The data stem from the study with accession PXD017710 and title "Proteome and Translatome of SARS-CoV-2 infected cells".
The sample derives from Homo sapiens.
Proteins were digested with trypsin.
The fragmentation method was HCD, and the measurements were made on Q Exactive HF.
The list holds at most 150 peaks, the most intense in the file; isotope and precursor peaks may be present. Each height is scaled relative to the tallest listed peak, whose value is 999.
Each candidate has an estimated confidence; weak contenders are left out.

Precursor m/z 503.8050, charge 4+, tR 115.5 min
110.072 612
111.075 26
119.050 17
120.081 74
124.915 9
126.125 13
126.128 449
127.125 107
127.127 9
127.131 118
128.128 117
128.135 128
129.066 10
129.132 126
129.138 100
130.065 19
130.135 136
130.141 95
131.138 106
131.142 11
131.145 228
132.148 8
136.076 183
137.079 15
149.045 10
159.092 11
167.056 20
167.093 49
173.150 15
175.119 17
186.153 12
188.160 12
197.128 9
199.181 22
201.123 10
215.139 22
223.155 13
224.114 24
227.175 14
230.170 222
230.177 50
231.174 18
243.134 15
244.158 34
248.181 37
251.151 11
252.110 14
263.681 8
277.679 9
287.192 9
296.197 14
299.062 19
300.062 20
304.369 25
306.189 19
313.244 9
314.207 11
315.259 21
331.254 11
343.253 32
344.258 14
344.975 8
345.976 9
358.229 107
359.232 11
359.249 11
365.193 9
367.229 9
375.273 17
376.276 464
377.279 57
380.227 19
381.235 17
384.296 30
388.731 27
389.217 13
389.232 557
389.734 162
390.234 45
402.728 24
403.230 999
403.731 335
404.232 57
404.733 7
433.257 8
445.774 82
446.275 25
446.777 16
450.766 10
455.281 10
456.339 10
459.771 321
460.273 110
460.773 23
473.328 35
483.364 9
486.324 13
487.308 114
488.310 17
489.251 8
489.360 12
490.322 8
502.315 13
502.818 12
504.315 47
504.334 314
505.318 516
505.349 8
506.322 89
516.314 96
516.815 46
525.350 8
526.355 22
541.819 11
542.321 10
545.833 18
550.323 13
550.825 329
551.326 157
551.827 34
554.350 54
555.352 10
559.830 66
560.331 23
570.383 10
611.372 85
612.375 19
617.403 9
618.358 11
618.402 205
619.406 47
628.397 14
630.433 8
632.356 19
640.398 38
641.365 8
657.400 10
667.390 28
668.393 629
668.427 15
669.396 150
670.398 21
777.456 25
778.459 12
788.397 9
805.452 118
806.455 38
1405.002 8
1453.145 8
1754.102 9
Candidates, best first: {"[+229.1629]-GAPVGGHILSYLLEK[+229.1629]": "99%"}
Modified residues: a TMT 6/10/11-plex tag on the N-terminus and a TMT 6/10/11-plex tag on K15 | Calculated mass: 2011.1872 Da | Taxon: Homo sapiens | Measured neutral mass: 2011.191 Da | Order taken from the database: L13-E14
Peak annotations:
imm(H)	110.072
imm(H) isotope	111.075
tag reporter	126.125
tag reporter	126.128
tag reporter	127.125
tag reporter	127.127
tag reporter	127.131
tag reporter	128.128
tag reporter	128.135
tag reporter	129.132
tag reporter	129.138
tag reporter	130.135
tag reporter	130.141
tag reporter	131.138
tag reporter	131.142
tag reporter	131.145
tag reporter isotope	132.148
imm(Y)	136.076
imm(Y) isotope	137.079
internal-PV	197.128
internal-IL-CO	199.181
internal-LS	201.123
internal-LE-CO	215.139
internal-HI-CO	223.155
internal-IL	227.175
tag ion	230.170
tag ion isotope	231.174
internal-LE	243.134
y2-H2O++	244.158
internal-HI	251.151
internal-GGH	252.110
b1	287.192
internal-ILS-H2O	296.197
internal-ILS	314.207
b2	358.229
b2 isotope	359.232
y1-NH3	359.249
internal-GGHI	365.193
y1	376.276
y1 isotope	377.279
y12++++	390.234
b7++	403.230
b7++ isotope	403.731
b7++ 2nd isotope	404.232
b7++ 3rd isotope	404.733
b8-H2O++	450.766
b3	455.281
b8++	459.771
b8++ isotope	460.273
b8++ 2nd isotope	460.773
y2-H2O	487.308
y2-H2O isotope	488.310
b9++	516.314
b9++ isotope	516.815
a4	526.355
b10-H2O++	550.825
b10-H2O++ isotope	551.326
b10-H2O++ 2nd isotope	551.827
b4	554.350
b4 isotope	555.352
b10++	559.830
b10++ isotope	560.331
b5	611.372
b5 isotope	612.375
y3	618.402
y3 isotope	619.406
b11-H2O++	632.356
a6	640.398
b11++	641.365
b6	668.393
b6 isotope	669.396
b6 2nd isotope	670.398
a7	777.456
a7 isotope	778.459
b7	805.452
b7 isotope	806.455